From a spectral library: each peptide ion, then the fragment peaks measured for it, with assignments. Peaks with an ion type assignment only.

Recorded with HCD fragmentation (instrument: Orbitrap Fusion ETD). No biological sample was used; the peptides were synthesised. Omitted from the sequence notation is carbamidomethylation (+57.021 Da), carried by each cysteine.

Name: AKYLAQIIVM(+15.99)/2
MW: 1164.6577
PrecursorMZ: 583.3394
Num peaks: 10
102.055 84 y1-CH4SO
136.076 391 imm(Y)
166.053 999 y1
200.139 160 b2
201.122 285 y2-CH4SO
265.121 910 y2
313.187 86 LAQ internal
675.381 177 b6
788.469 356 b7
901.552 317 b8
Confidence in the match: very strong